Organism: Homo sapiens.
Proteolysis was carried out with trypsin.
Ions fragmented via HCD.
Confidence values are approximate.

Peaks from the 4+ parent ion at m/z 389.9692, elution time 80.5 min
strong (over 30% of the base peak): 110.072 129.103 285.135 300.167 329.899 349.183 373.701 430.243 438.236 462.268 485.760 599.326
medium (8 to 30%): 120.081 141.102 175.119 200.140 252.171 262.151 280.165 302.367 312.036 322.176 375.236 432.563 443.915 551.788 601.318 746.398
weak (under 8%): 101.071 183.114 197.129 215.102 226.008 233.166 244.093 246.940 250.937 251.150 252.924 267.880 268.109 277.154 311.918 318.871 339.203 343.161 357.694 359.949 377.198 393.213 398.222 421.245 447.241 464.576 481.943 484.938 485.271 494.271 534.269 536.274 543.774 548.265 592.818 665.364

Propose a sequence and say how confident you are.
NLKVDQLFHLSSR
Reliability: high, 99%
Runners-up: none

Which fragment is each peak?
ion	m/z
y6++	373.70
y5++	300.17
y4	462.27
y8-NH3++	485.76
y3	349.18
y7++	430.24
y5	599.33
H immonium	110.07
int FH	285.14
y9++	551.79
F immonium	120.08
y6	746.40
y11+++	443.92
y10++	601.32
a2	200.14
y2	262.15
y1	175.12
b5-NH3++	277.15
b3-NH3	339.20
y8++	494.27
int HL	251.15
Q immonium	101.07
y8-H2O++	485.27
y11++	665.36
int LFH	398.22
int VDQ	343.16
int DQ	244.09
int VD	215.10

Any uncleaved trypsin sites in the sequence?
1, on the C-terminal side of K3.

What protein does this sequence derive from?
Non-receptor tyrosine-protein kinase TNK1 (TNK1, Q13470), residues 627 to 639.